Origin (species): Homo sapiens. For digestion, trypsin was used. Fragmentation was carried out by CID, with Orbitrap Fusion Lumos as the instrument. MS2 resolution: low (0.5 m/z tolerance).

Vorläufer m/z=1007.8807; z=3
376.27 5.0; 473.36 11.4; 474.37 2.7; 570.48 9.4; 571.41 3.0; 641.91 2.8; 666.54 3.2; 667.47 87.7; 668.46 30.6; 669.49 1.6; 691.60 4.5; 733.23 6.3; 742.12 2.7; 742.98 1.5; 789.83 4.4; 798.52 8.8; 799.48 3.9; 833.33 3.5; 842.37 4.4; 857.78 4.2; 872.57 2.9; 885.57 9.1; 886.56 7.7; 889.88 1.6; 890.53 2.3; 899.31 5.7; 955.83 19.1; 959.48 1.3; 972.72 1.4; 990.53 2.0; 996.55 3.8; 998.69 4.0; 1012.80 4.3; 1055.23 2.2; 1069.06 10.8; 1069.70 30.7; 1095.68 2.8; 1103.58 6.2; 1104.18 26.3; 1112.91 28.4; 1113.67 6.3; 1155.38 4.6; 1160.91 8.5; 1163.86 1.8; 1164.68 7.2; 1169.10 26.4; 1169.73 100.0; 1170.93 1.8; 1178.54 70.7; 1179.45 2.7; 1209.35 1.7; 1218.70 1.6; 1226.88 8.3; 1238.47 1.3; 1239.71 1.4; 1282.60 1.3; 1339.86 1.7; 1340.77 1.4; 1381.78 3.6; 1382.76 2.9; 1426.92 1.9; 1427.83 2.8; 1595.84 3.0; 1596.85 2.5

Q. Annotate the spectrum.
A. y1 (376.27), y2 (473.36), y3 (570.48), y4 (667.47), y5 (798.52), y6 (885.57), y7 (998.69), b6 (872.57), b10(2+) (641.91), b11 (1381.78), b11(2+) (691.60), b12(2+) (742.12), b13 (1595.84), b16(2+) (955.83), b17(2+) (1012.80), b18(2+) (1069.06), b19(2+) (1112.91), b20(2+) (1178.54), b21(2+) (1226.88), y8-NH3 (1095.68), b19-H2O(2+) (1103.58), b20-H2O(2+) (1169.10), y2 isotope (474.37), y3 isotope (571.41), y4 isotope (668.46), y5 isotope (799.48), b11 isotope (1382.76), b13 isotope (1596.85)

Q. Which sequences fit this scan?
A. [TMT6plex]-LVAC[Carbamidomethyl]AQSGHEVTLSNLNLSMPPPK[TMT6plex] - firm